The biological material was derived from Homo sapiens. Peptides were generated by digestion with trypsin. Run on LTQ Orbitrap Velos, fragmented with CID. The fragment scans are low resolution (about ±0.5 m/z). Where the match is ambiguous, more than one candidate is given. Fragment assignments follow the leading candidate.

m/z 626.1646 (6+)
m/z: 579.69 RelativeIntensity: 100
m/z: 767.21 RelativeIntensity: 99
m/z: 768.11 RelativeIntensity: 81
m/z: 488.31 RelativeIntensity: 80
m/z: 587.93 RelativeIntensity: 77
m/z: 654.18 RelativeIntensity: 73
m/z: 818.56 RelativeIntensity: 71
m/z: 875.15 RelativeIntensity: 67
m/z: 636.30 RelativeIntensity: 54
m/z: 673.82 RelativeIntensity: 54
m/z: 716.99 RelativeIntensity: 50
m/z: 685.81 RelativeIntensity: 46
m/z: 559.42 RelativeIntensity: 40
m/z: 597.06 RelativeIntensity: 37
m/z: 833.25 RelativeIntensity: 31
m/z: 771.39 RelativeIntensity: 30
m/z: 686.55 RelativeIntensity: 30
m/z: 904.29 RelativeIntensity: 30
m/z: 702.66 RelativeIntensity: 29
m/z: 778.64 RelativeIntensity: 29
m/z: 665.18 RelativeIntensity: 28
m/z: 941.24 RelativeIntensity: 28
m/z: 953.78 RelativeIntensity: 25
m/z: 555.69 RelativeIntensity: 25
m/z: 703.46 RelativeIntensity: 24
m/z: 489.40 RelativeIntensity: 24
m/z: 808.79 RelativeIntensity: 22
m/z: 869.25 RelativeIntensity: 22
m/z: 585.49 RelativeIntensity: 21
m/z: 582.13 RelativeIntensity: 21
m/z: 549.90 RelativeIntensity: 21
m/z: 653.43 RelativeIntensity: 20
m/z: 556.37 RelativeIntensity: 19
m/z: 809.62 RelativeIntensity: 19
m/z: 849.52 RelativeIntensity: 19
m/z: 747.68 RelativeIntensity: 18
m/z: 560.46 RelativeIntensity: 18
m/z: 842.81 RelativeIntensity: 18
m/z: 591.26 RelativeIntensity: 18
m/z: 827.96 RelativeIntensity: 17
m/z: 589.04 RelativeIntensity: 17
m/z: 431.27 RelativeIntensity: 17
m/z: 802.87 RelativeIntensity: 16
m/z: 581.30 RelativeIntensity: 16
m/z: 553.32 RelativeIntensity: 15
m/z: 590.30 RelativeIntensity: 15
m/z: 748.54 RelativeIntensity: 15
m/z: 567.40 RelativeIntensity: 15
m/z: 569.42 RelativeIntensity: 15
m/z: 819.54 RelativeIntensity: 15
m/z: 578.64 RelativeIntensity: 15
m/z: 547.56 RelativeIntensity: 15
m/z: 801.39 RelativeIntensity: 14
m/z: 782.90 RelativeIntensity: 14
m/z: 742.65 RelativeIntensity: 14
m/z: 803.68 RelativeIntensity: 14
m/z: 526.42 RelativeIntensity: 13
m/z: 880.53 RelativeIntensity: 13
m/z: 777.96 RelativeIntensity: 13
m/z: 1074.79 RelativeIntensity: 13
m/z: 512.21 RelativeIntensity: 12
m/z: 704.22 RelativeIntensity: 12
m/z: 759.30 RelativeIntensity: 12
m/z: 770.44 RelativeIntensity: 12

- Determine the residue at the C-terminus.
  R (arginine).

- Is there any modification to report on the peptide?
  Nope.

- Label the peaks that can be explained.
  - y4, 431.27
- y5, 488.31
- y5 iso1, 489.40
- y6, 559.42
- y6 iso1, 560.46
- b12²⁺, 587.93
- b13²⁺ or b19³⁺, 636.30
- b20³⁺, 673.82
- b14²⁺, 685.81
- b21³⁺, 716.99
- b22³⁺, 771.39
- y8, 801.39
- b16²⁺, 833.25
- b18²⁺, 904.29
- b19²⁺, 953.78
- b21²⁺, 1074.79

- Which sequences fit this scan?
    KGNYAERVGAGAPVYMAAVLEYLTAEILELAGNAAR (confidence 99%)

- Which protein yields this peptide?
  Histone H2A type 2-A (H2AC18, Q6FI13), residues 37 to 72; the same sequence is also encoded elsewhere (other genes: 1).

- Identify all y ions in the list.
  y4, y5, y6 and y8.

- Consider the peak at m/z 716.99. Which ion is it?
  At m/z 716.99 the ion is b21³⁺, which denotes the first 21 residues (KGNYAERVGAGAPVYMAAVLE), charge 3+.

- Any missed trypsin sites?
  2; cleavage was missed after K1 and R7.